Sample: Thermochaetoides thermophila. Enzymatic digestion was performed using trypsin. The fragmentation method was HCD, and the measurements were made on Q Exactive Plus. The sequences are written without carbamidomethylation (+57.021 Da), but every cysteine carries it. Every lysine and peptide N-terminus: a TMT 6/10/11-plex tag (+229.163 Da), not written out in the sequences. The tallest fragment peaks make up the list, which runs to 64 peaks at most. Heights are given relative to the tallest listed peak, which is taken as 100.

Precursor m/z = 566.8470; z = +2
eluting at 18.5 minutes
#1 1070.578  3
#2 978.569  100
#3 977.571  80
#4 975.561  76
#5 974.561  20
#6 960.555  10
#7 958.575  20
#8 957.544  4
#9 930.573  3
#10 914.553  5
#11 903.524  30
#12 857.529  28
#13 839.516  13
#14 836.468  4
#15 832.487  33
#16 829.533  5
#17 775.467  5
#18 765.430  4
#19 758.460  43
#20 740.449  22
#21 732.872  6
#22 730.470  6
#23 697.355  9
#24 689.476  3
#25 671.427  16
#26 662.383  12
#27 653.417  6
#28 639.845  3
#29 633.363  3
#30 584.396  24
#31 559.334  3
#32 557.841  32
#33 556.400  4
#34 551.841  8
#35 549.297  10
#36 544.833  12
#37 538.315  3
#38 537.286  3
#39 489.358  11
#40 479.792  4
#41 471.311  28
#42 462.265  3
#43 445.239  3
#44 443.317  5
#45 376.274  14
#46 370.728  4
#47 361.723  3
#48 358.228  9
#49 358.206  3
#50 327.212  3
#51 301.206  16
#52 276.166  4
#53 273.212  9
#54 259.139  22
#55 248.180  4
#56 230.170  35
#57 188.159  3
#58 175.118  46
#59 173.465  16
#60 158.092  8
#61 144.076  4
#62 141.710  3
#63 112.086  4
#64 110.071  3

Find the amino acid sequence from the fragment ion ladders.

For precursor m/z 566.8470 and charge 2+: neutral mass 1131.679 Da.

y ladder, read from the C-terminal end, beginning with water plus a proton (19.018):
y1 175.118: +156.100 = R
y2 276.166: +101.048 = T
y? 462.265: +186.099 = a gap consistent with W, or S + V
y? 549.297: +87.032 = S
y? 662.383: +113.086 = L/I
y? 775.467: +113.084 = L/I
y? 832.487: +57.020 = G
What is left from the last y ion to MH+: 300.20 = A with the terminal +229.16

b-ion ladder, read starting at the N-terminus, from a single proton (1.007):
b1 301.206: +300.199 = A with the terminal +229.16
b2 358.228: +57.022 = G
b3 471.311: +113.083 = L/I
b4 584.396: +113.085 = L/I
b5 671.427: +87.031 = S
b6 758.460: +87.033 = S
b7 857.529: +99.069 = V
b8 958.575: +101.046 = T
Gap between the last b ion and the whole peptide (MH+, less water): 156.10 = R

Match: AGLISSVTR, calculated mass 1131.681 Da. The mass differences alone cannot distinguish L from I.

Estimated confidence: almost certain
Explained peaks: 175.118 y1, 758.460 b6, 230.170 whole tag, 832.487 y8, 557.841 p-H2O++, 471.311 b3, 857.529 b7, 584.396 b4, 259.139 y2-NH3, 740.449 b6-H2O, 958.575 b8, 671.427 b5, 301.206 b1, 839.516 b7-H2O, 662.383 y6, 549.297 y5, 358.228 b2, 273.212 a1, 158.092 y1-NH3, 653.417 b5-H2O, 443.317 a3, 775.467 y7, 829.533 a7, 556.400 a4, 276.166 y2, 112.086 R-NH3 immonium, 358.206 y3-NH3, 445.239 y4-NH3, 462.265 y4